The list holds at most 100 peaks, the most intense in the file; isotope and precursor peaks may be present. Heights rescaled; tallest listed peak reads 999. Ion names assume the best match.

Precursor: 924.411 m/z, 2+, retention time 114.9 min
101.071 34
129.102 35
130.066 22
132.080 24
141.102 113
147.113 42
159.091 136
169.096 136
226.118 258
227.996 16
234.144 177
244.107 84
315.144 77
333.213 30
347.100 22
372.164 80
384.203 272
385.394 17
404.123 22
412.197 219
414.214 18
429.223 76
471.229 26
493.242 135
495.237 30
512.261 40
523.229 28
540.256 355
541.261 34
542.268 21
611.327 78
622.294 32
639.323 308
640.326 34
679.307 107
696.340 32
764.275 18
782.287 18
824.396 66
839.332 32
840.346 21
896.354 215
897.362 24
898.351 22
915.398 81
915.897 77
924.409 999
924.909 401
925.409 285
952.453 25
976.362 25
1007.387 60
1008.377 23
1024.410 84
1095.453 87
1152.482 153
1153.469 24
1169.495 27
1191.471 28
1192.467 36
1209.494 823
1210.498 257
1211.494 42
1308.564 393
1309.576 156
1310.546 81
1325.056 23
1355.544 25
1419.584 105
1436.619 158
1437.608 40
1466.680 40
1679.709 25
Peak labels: y1 147.113 | y2 234.144 | y3 333.213 | y4 493.242 | y5 622.294 | y6 679.307 | y7 839.332 | y8 896.354 | y9 1024.410 | y10 1095.453 | y11 1152.482 | y12 1209.494 | y13 1308.564 | y14 1436.619 | y16 1679.709 | b2 169.096 | b3 226.118 | b4 412.197 | b5 540.256 | b6 639.323 | b7 696.340 | b9 824.396 | b10 952.453 | b12 1169.495 | y1-H2O 129.102 | y9-NH3 1007.387 | y12-H2O 1191.471 | y12-NH3 1192.467 | y14-NH3 1419.584 | b5-NH3 523.229 | a2 141.102 | a4 384.203 | a5 512.261 | a6 611.327 | precursor-H2O++ 915.398 | precursor++ 924.409 | int GW 244.107 | int WQ 315.144 | int C(+57.02)GE 347.100 | int GWQ 372.164 | int GC(+57.02)GE 404.123 | int WQV 414.214 | imm(Q) 101.071 | imm(W) 159.091 | b5 isotope 541.261 | b5 2nd isotope 542.268 | b6 isotope 640.326 | y8 isotope 897.362 | precursor-H2O++ isotope 915.897 | precursor++ isotope 924.909 | precursor++ 2nd isotope 925.409 | y12 isotope 1210.498 | y12 2nd isotope 1211.494 | y13 isotope 1309.576
ID: PAGWQVGGAQGC(+57.02)GEC(+57.02)VSK
Estimated confidence: firm, 99%
Alternative assignments: none found
Mods: carbamidomethylation on C12 and carbamidomethylation on C15 | Intensity explained: 93% | Backbone bonds with an ion: 16 of 17 | Protein match: IgGFc-binding protein (FCGBP, Q9Y6R7) | Organism: Homo sapiens | Neutral mass: 1846.807 Da | Residues the ladder does not order: P1-A2

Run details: The sample material stems from Homo sapiens. Digestion of the proteins employed trypsin. Ions fragmented via HCD.